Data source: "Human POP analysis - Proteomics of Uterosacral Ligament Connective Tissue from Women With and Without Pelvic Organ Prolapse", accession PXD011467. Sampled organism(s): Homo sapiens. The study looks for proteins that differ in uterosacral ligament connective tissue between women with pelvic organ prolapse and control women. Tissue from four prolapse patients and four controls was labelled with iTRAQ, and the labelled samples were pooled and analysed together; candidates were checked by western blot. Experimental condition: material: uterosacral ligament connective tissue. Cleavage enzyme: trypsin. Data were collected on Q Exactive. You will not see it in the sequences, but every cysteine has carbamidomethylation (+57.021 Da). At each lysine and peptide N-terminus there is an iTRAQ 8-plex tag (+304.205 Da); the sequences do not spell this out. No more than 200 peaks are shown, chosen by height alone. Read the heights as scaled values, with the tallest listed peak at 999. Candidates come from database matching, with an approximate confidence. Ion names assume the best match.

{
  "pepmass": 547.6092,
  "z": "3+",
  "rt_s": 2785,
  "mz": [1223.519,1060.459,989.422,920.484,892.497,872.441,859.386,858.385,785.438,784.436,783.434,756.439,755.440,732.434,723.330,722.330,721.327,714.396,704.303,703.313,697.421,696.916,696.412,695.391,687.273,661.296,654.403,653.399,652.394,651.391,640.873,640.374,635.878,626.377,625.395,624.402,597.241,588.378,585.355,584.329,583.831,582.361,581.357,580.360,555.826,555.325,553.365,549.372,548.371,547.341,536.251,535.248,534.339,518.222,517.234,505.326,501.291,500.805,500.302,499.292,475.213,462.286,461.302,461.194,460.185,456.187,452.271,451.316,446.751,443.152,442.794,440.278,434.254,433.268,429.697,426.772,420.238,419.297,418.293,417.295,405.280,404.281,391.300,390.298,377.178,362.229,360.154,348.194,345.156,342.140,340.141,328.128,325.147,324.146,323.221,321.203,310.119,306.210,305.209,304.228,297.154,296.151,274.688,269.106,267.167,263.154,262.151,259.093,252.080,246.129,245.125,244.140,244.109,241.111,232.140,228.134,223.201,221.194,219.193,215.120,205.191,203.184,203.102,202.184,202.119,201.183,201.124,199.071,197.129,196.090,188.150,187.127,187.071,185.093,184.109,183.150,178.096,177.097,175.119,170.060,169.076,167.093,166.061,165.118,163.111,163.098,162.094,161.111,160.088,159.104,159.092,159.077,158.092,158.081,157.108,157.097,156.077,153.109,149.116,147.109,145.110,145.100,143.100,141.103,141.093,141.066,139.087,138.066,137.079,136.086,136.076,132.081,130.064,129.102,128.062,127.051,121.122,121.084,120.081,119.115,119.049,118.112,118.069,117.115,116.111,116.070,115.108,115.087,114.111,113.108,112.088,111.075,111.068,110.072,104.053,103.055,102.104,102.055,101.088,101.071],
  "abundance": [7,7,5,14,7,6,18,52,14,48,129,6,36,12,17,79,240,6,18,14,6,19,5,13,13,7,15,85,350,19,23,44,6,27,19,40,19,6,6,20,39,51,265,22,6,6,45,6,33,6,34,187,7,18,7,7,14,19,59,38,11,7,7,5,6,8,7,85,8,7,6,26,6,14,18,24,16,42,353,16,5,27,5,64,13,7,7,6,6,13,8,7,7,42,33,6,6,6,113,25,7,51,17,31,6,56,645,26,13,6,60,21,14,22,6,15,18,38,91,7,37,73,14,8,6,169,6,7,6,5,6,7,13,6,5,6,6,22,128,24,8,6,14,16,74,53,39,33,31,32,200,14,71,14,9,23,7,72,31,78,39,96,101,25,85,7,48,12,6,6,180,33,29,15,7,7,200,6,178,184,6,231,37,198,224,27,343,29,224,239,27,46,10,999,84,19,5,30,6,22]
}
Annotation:
* 104.053 = M immonium
* 110.072 = H immonium
* 111.075 = H immonium+i
* 112.088 = R-NH3 immonium
* 113.108 = reporter ion
* 114.111 = reporter ion
* 115.108 = reporter ion
* 116.111 = reporter ion
* 117.115 = reporter ion
* 118.112 = reporter ion
* 119.115 = reporter ion
* 121.122 = reporter ion
* 136.076 = Y immonium
* 137.079 = Y immonium+i
* 141.066 = internal GT-H2O
* 157.108 = y1-H2O
* 158.092 = y1-NH3
* 159.077 = internal GT
* 159.092 = W immonium
* 175.119 = y1
* 241.111 = internal MH-CO
* 244.109 = internal WG
* 244.140 = y2-H2O
* 245.125 = y2-NH3
* 246.129 = y2-NH3+i
* 262.151 = y2
* 263.154 = y2+i
* 269.106 = internal MH
* 296.151 = internal HW-CO
* 297.154 = internal HW-CO+i
* 324.146 = internal HW
* 325.147 = internal HW+i
* 345.156 = internal WGT
* 360.154 = y3-NH3
* 377.178 = y3
* 390.298 = a1
* 391.300 = a1+i
* 418.293 = b1
* 419.297 = b1+i
* 429.697 = y7^2
* 460.185 = internal WGTD
* 461.194 = y4-NH3
* 517.234 = y5-H2O
* 518.222 = y5-NH3
* 535.248 = y5
* 536.251 = y5+i
* 553.365 = a2
* 581.357 = b2
* 582.361 = b2+i
* 624.402 = a3
* 652.394 = b3
* 653.399 = b3+i
* 654.403 = b3+2i
* 703.313 = y6-H2O
* 704.303 = y6-NH3
* 721.327 = y6
* 722.330 = y6+i
* 723.330 = y6+2i
* 755.440 = a4
* 756.439 = a4+i
* 783.434 = b4
* 784.436 = b4+i
* 785.438 = b4+2i
* 858.385 = y7
* 859.386 = y7+i
* 989.422 = y8
* 1060.459 = y9
* 1223.519 = y10
Proposed peptide: IYAMHWGTDSR - 99%
Chemical formula: C66[13C]7H109N20[15N]O20S
Monoisotopic mass: 1639.8084 Da
Order not shown by the fragments: G7-T8